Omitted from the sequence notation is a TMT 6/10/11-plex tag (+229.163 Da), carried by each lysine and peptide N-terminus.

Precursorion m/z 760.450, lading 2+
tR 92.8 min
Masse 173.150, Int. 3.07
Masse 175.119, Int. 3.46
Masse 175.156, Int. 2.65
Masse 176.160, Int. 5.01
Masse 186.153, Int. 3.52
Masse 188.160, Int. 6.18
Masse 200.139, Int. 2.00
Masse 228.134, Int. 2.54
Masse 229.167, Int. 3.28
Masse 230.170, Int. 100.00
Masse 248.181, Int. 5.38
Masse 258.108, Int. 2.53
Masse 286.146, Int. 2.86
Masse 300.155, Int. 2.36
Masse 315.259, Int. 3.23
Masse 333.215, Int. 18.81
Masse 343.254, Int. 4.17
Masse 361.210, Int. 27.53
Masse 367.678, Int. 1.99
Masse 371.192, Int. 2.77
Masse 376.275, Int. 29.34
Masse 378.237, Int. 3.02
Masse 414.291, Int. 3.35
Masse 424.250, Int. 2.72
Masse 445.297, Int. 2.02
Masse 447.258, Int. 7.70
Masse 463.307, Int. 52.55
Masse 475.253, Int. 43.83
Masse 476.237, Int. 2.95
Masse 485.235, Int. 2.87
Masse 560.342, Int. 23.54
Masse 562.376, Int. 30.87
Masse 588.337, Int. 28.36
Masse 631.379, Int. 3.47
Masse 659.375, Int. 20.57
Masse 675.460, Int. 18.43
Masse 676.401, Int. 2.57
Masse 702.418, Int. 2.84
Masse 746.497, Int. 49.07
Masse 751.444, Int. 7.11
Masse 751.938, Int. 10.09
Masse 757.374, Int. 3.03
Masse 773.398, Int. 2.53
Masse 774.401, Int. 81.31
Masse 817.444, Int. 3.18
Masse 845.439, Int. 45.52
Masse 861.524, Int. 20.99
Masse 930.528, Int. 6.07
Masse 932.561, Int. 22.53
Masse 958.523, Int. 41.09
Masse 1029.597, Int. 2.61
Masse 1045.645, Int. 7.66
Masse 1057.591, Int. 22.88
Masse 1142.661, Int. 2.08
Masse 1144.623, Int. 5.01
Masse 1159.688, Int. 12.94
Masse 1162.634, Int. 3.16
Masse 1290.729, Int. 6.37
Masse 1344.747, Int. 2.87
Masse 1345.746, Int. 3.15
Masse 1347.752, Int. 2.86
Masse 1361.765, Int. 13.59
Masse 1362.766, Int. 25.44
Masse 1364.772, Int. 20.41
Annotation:
m/z 200.139: NL-CO internal
m/z 228.134: NL internal
m/z 230.170: intact tag
m/z 258.108: ADA internal
m/z 300.155: LAD internal
m/z 333.215: a1
m/z 361.210: b1
m/z 371.192: LADA internal
m/z 376.275: y1
m/z 445.297: y2-H2O
m/z 447.258: a2
m/z 463.307: y2
m/z 475.253: b2
m/z 560.342: a3
m/z 562.376: y3
m/z 588.337: b3
m/z 631.379: a4
m/z 659.375: b4
m/z 675.460: y4
m/z 746.497: y5
m/z 751.444: p-H2O++
m/z 751.938: p-NH3++
m/z 757.374: b5-NH3
m/z 774.401: b5
m/z 817.444: a6
m/z 845.439: b6
m/z 861.524: y6
m/z 930.528: a7
m/z 932.561: y7
m/z 958.523: b7
m/z 1029.597: a8
m/z 1045.645: y8
m/z 1057.591: b8
m/z 1142.661: y9-NH3
m/z 1144.623: b9
m/z 1159.688: y9
Putative peptide: MNLADALVSK [0.99]
Mods: only the fixed ones; Chemical formula: C61[13C]8H120N14[15N]2O19S; Theoretical neutral mass: 1518.8845 Da; Share of listed intensity explained: 84%; Cleavages seen: 9 of 9; Species: Drosophila melanogaster; Order taken from the database: none

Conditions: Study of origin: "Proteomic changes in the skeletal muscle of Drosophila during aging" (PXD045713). Derived from Drosophila melanogaster. Conditions of this sample: run type: fraction series; strain: w1118; material: thorax (skeletal muscle), male; mixed conditions: age 1 week and 8 weeks; fraction: 6. The protease used was trypsin. The mass spectrometer used was Orbitrap Fusion, with HCD as the fragmentation method.